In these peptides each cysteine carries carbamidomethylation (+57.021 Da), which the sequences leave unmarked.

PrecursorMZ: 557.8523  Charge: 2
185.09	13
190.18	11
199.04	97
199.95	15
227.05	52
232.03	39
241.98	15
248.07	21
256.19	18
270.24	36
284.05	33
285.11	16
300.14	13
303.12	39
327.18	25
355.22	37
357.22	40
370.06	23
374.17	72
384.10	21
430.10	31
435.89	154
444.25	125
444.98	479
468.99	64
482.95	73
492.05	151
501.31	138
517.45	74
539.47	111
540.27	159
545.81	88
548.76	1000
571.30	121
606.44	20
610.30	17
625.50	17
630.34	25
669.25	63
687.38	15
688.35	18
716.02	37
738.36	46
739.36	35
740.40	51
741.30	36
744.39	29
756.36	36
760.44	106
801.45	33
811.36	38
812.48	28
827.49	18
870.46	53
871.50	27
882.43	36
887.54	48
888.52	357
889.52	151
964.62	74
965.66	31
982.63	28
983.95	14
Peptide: IIGAGK[+4.0251]PWHK[+4.0251], probability 99%
Error: +0.2 ppm | Source protein: Cysteine and glycine-rich protein 2 (CSRP2, Q16527) | Organism: Homo sapiens | Measured neutral mass: 1113.690 Da | Stretches of unproven order: G5-K6, P7-W8
Annotation: 199.04 a2 | 227.05 b2 | 256.19 a3 | 270.24 y2-H2O | 284.05 b3 | 327.18 a4 | 355.22 b4 | 444.98 y8(2+) | 501.31 y9(2+) | 548.76 prec-H2O(2+) | 571.30 y4 | 760.44 y6 | 827.49 b8 | 870.46 y8-H2O | 888.52 y8 | 889.52 y8 13C | 964.62 b9 | 965.66 b9 13C

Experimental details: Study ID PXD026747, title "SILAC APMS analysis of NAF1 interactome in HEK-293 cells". In terms of species, the sample is from Homo sapiens. Sample conditions: strain: Flp-In T-REx 293; material: cells; time: 3 h induction. The proteins underwent trypsin digestion. The peptides were measured on LTQ Orbitrap Elite. Fragment masses are of low resolution, good to about 0.5 m/z.